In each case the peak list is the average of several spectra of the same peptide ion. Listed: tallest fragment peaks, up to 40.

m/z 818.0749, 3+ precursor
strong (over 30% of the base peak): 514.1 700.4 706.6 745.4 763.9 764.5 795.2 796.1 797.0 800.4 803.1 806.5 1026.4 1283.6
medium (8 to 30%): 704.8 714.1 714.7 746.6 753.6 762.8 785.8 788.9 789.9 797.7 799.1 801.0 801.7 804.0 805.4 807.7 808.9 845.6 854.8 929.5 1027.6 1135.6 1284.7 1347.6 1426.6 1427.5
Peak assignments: 745.4 = y8; 929.5 = y10; 1026.4 = y11; 714.7 = y15^2; 799.1 = y24^3; 1426.6 = b14; 714.1 = b14^2; 762.8 = b15^2; 854.8 = b17^2; 704.8 = b14-H2O^2; 845.6 = b17-H2O^2; 746.6 = y8 13C; 1027.6 = y11 13C; 1427.5 = b14 13C
ID: GLLTHQGPGYLSDSPPSPGGTASQK
Confidence: very likely
PTMs: none | Formula: C106H166N30O37 | Order not fixed by the main ion series: L2-Y10, L11-S14, P16-S17, P18-K25

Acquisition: The sample material stems from Rattus norvegicus. Precursors were fragmented using CID. Expect fragment mass errors of up to 0.5 m/z.